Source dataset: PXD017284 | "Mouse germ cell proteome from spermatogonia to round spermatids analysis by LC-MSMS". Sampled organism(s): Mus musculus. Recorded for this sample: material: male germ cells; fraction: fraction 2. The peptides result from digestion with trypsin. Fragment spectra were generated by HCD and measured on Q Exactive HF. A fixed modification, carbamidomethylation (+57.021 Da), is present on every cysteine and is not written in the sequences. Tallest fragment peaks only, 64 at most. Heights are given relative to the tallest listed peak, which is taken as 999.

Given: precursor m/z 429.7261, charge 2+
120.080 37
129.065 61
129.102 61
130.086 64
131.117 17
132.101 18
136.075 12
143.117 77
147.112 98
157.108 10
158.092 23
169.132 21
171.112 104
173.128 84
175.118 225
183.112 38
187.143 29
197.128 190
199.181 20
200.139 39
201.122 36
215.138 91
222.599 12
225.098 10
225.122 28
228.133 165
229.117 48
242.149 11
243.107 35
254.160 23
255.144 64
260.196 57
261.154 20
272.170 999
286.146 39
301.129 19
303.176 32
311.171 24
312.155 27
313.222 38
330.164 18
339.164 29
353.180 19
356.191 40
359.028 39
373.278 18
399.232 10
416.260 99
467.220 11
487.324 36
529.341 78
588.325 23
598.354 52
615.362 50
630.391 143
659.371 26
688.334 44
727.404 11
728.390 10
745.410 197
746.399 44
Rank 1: LGGLMDPR (confidence 95%)
Elemental formula: C36H63N11O11S
Theoretical neutral mass: 857.4429 Da
Mass error: -6.1 ppm
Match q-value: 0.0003
From protein: DNA-directed RNA polymerase II subunit RPB1 (Polr2a, P08775)
Organism: Mus musculus
Fragment assignments: y1+ = 175.118; y2+ = 272.170; b2+ = 171.112; b3+ = 228.133; y1-H2O+ = 157.108; y1-NH3+ = 158.092; y2-H2O+ = 254.160; y2-NH3+ = 255.144; a2+ = 143.117; a3+ = 200.139